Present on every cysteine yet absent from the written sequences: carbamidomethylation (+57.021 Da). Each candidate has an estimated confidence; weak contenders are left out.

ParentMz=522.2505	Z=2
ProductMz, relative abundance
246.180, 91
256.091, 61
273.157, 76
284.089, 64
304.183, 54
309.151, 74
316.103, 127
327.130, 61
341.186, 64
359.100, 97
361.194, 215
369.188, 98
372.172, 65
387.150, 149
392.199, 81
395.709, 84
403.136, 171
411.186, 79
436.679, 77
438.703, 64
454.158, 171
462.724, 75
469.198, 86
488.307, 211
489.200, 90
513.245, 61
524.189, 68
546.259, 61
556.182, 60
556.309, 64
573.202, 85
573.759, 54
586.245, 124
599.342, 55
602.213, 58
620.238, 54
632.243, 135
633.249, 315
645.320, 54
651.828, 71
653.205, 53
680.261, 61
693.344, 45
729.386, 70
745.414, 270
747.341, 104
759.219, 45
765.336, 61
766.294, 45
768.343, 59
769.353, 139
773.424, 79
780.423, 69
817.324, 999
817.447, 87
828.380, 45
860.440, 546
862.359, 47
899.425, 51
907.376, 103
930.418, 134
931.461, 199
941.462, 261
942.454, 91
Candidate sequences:
#1 LLGQSAASCH	0.99
Modified residues: only the fixed ones; Molecular formula: C42H70N14O15S; Theoretical neutral mass: 1042.4866 Da; Precursor mass error: -0.1 ppm; Intensity explained: 22%; Bonds covered: 5 of 9; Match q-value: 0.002; Protein match: Collagen alpha-1(XVIII) chain (COL18A1, P39060); Location: 1728-1737
Fragment ions: 817.324 y8; 403.136 y3; 632.243 y6; 930.418 y9; 316.103 y2; 513.245 precursor-H2O 2+

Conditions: Origin (species): Homo sapiens. Digested with trypsin. Data acquired on timsTOF Pro. These are deconvoluted peaks, so an ion of higher charge, the precursor included, can appear at its 1+ m/z.